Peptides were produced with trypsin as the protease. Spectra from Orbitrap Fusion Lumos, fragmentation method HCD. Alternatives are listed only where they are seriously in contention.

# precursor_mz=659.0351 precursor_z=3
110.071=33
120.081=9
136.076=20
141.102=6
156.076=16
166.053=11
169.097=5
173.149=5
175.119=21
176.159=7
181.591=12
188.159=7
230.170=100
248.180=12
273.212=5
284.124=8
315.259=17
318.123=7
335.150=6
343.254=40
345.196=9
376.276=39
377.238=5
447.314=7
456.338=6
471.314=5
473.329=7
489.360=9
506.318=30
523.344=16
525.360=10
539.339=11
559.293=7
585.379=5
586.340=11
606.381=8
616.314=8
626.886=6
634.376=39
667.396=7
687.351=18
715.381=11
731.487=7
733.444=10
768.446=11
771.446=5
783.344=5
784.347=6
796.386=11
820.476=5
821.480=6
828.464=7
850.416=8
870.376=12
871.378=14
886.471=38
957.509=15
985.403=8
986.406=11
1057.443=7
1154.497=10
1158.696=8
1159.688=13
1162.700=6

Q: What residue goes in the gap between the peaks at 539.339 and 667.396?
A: The observed gap, 128.057, agrees with the residue mass of glutamine (Q), 128.059.

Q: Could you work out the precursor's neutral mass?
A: The value is 1974.083 Da, the product of (m/z − 1.00728) and 3.

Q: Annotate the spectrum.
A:
110.071,imm(H)
136.076,imm(Y)
230.170,intact tag
315.259,a1+
343.254,b1+
376.276,y1+
456.338,b2+
539.339,y2+
585.379,b3+
667.396,y3+
687.351,y10-NH3++
768.446,y4+
771.446,b5+
886.471,b6+
957.509,b7+

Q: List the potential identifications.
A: [TMT6plex]-LLEGEDAHLTQYK[TMT6plex]
Est. probability: 99%
Looks chimeric with: [TMT6plex]-LYQVSPADSGEYVC[Carbamidomethyl]R (3+), giving y1+ 175.119, y2+ 335.150, b2+ 506.318, b3+ 634.376, b4+ 733.444, y6+ 783.344, b5+ 820.476, y7+ 870.376, y8+ 985.403